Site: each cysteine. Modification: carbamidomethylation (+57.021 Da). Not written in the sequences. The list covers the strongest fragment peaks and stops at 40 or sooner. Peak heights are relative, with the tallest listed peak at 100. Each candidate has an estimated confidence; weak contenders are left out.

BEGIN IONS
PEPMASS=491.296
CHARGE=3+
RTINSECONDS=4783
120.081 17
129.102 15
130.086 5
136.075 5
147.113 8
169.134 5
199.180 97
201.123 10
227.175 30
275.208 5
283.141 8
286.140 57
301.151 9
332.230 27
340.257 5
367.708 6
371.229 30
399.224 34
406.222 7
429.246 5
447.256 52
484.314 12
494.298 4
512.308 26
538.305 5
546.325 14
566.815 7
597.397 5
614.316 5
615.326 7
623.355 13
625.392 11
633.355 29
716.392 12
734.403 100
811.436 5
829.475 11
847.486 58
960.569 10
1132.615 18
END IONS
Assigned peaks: {"147.113": "y1", "275.208": "y2", "332.230": "y3", "447.256": "y4", "546.325": "y5", "633.355": "y6", "734.403": "y7", "367.708": "y7^2+", "847.486": "y8", "960.569": "y9", "538.305": "y10^2+", "1132.615": "y11", "566.815": "y11^2+", "623.355": "y12^2+", "227.175": "b2", "340.257": "b3", "512.308": "b5", "625.392": "b6", "129.102": "y1-H2O", "130.086": "y1-NH3", "429.246": "y4-H2O", "716.392": "y7-H2O", "829.475": "y8-H2O", "494.298": "b5-H2O", "199.180": "a2", "484.314": "a5", "597.397": "a6", "286.140": "int LGD", "301.151": "int N[+0.9840]GK", "399.224": "int ILGD"}
Peptide: LILGDIITSVN[+0.9840]GKK (confidence 0.99)
PTMs: deamidation on N11
Matched intensity: 88%
Cleavages seen: 12 of 13
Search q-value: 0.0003
Source protein: Protease Do-like 1 (KIW84_011471, A0A9D5GUQ2)
Organism: Pisum sativum
Precursor neutral mass: 1470.866 Da
Stretches of unproven order: none

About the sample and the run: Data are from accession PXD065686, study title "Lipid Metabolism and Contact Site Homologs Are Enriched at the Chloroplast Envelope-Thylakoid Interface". Sample from Lathyrus oleraceus. Recorded for this sample: material: chloroplast membrane fraction; extract: sucrose gradient membrane fraction, in-gel tryptic digest. Digest: trypsin. For these measurements the instrument was Orbitrap Eclipse.